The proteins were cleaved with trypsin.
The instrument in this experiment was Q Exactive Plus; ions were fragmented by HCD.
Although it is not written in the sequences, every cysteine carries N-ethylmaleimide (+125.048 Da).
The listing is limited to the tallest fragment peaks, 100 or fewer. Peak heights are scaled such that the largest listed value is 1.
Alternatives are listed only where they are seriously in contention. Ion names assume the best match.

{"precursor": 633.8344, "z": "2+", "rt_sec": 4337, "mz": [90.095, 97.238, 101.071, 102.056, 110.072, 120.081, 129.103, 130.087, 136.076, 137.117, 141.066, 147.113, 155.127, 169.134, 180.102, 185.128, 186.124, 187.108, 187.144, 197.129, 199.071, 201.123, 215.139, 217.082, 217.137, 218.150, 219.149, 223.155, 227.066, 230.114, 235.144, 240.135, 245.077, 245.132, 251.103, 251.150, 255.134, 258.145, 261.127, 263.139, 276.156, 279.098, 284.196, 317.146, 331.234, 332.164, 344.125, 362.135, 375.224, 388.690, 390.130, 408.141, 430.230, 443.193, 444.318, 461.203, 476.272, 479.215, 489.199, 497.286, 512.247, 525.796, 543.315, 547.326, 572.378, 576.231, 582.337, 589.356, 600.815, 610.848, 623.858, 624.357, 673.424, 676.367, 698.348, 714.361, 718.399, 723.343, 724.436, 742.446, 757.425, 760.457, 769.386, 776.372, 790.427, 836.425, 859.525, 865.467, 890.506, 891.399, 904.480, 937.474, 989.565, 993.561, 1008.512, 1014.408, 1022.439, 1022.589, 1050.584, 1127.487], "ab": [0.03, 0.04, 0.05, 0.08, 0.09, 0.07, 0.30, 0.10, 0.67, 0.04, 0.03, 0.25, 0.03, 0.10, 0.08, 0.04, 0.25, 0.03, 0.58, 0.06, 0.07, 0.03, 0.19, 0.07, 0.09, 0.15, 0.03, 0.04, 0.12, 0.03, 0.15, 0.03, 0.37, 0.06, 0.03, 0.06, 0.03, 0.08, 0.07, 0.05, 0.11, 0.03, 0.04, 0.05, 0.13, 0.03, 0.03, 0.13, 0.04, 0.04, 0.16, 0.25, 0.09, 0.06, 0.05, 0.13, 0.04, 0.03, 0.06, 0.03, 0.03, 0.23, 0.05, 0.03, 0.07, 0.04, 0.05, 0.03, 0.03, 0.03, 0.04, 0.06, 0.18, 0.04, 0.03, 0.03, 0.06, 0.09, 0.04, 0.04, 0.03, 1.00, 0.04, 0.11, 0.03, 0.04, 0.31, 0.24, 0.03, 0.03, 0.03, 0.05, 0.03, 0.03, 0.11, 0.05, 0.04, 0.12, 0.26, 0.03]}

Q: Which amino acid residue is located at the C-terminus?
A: It is lysine (K).

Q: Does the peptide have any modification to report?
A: No, none to report.

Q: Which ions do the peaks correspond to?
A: y7 760.457, immonium Y 136.076, b2 245.077, y8 859.525, y1-H2O 129.103, b3 408.141, y1 147.113, y6 673.424, b3-H2O 390.130, y2 218.150, int. YV-CO 235.144, y3 331.234, b2-H2O 227.066, y9 1022.589, y1-NH3 130.087, int. STQI 430.230, a1 102.056, a2 217.082, y5 572.378, b4-H2O 489.199, y4 444.318, immonium Q 101.071, int. YV 263.139, int. STQ 317.146, int. IA 185.128, y7-H2O 742.446, b5-H2O 576.231, int. TQ 230.114, y2-NH3 201.123, int. VS 187.108, int. DY 279.098, int. DY-CO 251.103

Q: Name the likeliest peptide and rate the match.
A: EDYVSTQIIAK, probability 99%
Probably co-isolated: TLGKFELTVEK (2+), giving b2 215.139, y2 276.156, y3 375.224, y4 476.272, b5 547.326, y5 589.356, b6 676.367, y6 718.399, y7 865.467, b9 989.565, y8 993.561, y9 1050.584